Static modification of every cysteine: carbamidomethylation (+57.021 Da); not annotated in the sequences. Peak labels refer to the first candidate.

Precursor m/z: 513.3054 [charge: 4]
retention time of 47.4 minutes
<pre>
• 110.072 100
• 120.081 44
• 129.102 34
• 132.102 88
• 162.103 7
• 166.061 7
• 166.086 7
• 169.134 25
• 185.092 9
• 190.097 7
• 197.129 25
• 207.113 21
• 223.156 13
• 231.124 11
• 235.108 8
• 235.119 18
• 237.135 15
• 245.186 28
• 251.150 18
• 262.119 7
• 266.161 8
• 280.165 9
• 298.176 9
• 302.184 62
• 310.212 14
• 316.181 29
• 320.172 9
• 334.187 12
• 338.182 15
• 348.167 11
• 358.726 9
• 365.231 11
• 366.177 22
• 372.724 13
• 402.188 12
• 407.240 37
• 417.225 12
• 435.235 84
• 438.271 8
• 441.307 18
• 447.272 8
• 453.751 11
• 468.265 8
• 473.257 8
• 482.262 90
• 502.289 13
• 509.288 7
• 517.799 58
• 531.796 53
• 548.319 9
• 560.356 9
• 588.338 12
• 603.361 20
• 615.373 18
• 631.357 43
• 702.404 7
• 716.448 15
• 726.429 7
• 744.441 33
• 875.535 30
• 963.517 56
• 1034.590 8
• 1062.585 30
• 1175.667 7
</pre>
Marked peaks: 110.072 = imm. H, 482.262 = b9++, 132.102 = y1, 435.235 = int(PSIH), 963.517 = b9, 531.796 = b10++, 120.081 = imm. F, 631.357 = int(PSIHPV), 875.535 = y8, 1062.585 = b10, 245.186 = y2, 169.134 = int(PV-CO), 197.129 = int(PV), 207.113 = int(SF-CO), 251.150 = int(HI), 441.307 = y4, 615.373 = b5, 235.119 = int(HP), 338.182 = int(HIS), 237.135 = int(HV), 310.212 = int(VLP), 223.156 = int(HI-CO), 502.289 = b4, 334.187 = int(HPV), 588.338 = b11++, 365.231 = b3, 453.751 = b8++, 320.172 = int(HIS-H2O), 298.176 = int(LPS), 280.165 = int(LPS-H2O), 185.092 = int(PS), 235.108 = int(SF), 1034.590 = a10, 447.272 = int(IHPV), 266.161 = b2, 473.257 = b9-H2O++, 438.271 = y8++, 702.404 = b6, 262.119 = int(FGG), 1175.667 = b11
Suggested sequence: KHVHISFGGVLPSIHPVLL 0.99
Mods: none; Chemical formula: C98H156N26O22; Taxon: Macrostomum lignano; Observed mass: 2049.192 Da

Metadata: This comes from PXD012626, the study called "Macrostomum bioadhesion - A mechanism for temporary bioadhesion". The material is from Macrostomum lignano. Sample details: strain: DV1; material: tail tissue; extract: deglycosylated. The peptides result from digestion with Lys-N. Tandem mass spectra were obtained on Q Exactive by means of HCD fragmentation.